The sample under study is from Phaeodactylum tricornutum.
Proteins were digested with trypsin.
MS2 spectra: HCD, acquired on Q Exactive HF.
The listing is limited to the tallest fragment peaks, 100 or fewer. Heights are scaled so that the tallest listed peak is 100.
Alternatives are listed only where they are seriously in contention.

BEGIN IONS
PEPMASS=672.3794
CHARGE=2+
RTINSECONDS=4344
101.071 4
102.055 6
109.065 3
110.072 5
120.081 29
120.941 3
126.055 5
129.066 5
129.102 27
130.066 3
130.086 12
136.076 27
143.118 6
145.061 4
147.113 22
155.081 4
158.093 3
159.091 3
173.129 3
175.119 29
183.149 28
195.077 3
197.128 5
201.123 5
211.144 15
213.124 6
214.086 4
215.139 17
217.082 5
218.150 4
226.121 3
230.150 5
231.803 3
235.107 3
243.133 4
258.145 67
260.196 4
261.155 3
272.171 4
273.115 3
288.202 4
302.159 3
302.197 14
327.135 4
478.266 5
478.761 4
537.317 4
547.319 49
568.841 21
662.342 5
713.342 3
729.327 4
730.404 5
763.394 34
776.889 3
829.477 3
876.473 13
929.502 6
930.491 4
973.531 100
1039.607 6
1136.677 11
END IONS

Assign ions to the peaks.
175.119 = y1, 288.202 = y2, 547.319 = y5, 662.342 = y6, 763.394 = y7, 876.473 = y8, 973.531 = y9, 145.061 = b2, 258.145 = b3, 158.093 = y1-NH3, 478.266 = y9-H2O^2, 230.150 = a3, 183.149 = internal-LP-CO, 197.128 = internal-LT-H2O, 211.144 = internal-LP, 215.139 = internal-LT, 217.082 = internal-TD

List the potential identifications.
{"SGLLPLTDGTTLR": 0.99}

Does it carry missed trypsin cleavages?
No.

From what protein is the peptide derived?
Uncharacterized protein (PTTT1_LOCUS30459, A0A8J9X6A0), residues 77 to 89.

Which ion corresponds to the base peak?
The ion y9 accounts for m/z 973.531: the last 9 residues (PLTDGTTLR), charge 1+.